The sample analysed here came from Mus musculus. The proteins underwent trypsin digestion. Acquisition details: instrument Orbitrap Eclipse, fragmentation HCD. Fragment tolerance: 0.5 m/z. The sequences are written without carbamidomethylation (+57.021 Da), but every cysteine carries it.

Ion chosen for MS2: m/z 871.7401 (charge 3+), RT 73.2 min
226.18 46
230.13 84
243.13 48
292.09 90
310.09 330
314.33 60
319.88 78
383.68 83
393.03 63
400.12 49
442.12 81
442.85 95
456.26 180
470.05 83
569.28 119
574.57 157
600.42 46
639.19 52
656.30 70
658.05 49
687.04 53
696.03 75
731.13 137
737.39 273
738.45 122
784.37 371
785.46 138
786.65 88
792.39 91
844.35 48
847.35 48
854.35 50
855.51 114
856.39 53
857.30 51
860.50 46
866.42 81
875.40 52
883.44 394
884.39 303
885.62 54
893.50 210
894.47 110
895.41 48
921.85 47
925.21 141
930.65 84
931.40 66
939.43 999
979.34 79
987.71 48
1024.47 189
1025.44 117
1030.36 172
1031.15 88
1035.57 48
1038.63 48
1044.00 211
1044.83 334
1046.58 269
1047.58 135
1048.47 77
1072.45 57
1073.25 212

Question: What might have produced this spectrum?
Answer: RIADISQVYTQNAEMRPLGCCM
Conf.: high, 99%

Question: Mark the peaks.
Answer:
292.09  y2-H2O
310.09  y2
442.12  b8^2
456.26  b4
470.05  y3
569.28  b5
574.57  b10^2
656.30  b6
731.13  b13^2
737.39  y6
738.45  y6 M+1
784.37  b7 or y13^2
855.51  a8
875.40  y7-H2O
883.44  b8
893.50  y7
894.47  y7 M+1
939.43  b16^2
987.71  b17^2
1024.47  y8
1025.44  y8 M+1
1044.00  b18^2
1046.58  b9
1047.58  b9 M+1

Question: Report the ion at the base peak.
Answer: You are looking at b16^2 at m/z 939.43, which corresponds to the first 16 residues (RIADISQVYTQNAEMR), charge 2+.

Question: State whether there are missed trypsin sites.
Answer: 1 missed, following R1.